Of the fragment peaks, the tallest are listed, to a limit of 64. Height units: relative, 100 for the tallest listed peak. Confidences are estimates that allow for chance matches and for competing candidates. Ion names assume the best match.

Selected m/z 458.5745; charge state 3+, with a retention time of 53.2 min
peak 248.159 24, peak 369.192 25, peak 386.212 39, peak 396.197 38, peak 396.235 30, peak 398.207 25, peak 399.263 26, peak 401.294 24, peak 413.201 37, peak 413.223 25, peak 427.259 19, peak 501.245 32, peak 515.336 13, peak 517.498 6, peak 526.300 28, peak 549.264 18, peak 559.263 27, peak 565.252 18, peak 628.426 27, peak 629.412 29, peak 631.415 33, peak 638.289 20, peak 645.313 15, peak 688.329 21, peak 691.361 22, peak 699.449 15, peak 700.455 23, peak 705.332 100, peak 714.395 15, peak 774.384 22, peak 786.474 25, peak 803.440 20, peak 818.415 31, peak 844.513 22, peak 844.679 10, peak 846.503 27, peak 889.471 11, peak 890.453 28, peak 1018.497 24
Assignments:
413.223 → y(3)
705.332 → y(5)
818.415 → y(6)
1018.497 → y(8)
396.197 → y(3)-NH3
559.263 → y(4)-NH3
501.245 → y(8)-NH3++
Sequences that fit:
* IELEALEYHTR [good]
Formula: C61H96N16O20; Intensity explained: 28%; Bonds covered: 4 of 10; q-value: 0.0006; Observed mass: 1372.702 Da; Residues the ladder does not order: I1-L3, E4-A5, E7-Y8, H9-R11

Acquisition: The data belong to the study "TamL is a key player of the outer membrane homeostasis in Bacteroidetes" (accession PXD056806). Derived from Flavobacterium johnsoniae. Sample conditions: medium: CYE medium. The proteins were cleaved with trypsin. Instrument for these spectra: timsTOF Pro.